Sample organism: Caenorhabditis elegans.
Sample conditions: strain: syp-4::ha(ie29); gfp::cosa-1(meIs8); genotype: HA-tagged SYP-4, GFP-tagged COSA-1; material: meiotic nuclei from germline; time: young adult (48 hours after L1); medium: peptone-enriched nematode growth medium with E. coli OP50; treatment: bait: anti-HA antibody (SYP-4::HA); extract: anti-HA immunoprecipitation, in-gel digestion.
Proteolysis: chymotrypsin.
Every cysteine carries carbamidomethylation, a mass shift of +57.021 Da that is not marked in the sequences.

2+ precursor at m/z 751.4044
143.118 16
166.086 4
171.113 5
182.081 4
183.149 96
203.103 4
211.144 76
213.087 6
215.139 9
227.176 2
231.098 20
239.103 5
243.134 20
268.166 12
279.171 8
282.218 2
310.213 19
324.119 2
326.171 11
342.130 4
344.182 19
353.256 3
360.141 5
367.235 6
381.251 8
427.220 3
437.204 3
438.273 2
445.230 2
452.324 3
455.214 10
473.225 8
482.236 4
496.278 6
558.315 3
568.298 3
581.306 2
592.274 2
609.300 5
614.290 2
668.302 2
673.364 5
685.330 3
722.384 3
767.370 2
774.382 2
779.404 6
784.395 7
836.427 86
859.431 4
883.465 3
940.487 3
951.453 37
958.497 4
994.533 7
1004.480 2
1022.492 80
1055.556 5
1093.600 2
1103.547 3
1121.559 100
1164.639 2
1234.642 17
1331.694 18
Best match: GIPIVADGGIRDVGY
How sure: 99%
Modified residues: none; Calculated monoisotopic mass: 1500.7936 Da; Cleavages seen: 12 of 14; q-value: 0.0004; Termini: one end was not made by the enzyme
Interpreted peaks:
143.12	a2
171.11	b2
182.08	y1
183.15	int(IP-CO)
211.14	int(IP)
239.10	y2
268.17	b3
310.21	int(PIV)
353.26	a4
381.25	b4
496.28	int(PIVAD)
592.27	y5-NH3
609.30	y5
722.38	y6
779.40	y7
836.43	y8
951.45	y9
1004.48	y10-H2O
1022.49	y10
1103.55	y11-H2O
1121.56	y11
1164.64	b12
1234.64	y12
1331.69	y13